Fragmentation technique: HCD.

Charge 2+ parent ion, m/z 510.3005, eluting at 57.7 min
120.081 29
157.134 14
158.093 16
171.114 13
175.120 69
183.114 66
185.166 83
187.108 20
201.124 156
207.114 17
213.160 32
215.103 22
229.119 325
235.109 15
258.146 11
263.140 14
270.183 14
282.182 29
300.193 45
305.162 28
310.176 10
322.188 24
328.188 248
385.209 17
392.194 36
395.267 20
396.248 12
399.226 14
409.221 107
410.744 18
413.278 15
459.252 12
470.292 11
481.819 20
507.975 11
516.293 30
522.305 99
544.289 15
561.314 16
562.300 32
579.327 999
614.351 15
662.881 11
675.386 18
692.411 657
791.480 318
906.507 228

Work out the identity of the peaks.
{"y1": 175.120, "y2": 322.188, "y3": 409.221, "y4": 522.305, "y5": 579.327, "y6": 692.411, "y7": 791.480, "y8": 906.507, "b2": 229.119, "b3": 328.188, "y1-17": 158.093, "y2-17": 305.162, "y3-17": 392.194, "y5-18": 561.314, "y5-17": 562.300, "y6-17": 675.386, "b3-18": 310.176, "a2": 201.124, "a3": 300.193, "LG internal": 171.114, "VL-28 internal": 185.166, "DV-28 internal": 187.108, "SF-28 internal": 207.114, "VL internal": 213.160, "DV internal": 215.103, "SF internal": 235.109, "GLS internal": 258.146, "VLG internal": 270.183, "DVLG internal": 385.209, "imm. F": 120.081}

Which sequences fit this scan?
LDVLGLSFR, 0.99

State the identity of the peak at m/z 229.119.
That peak, m/z 229.119, is b2: the first 2 residues (LD), charge 1+.

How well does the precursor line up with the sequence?
The theoretical value, m/z 510.2978, yields a relative error of +5.2 ppm.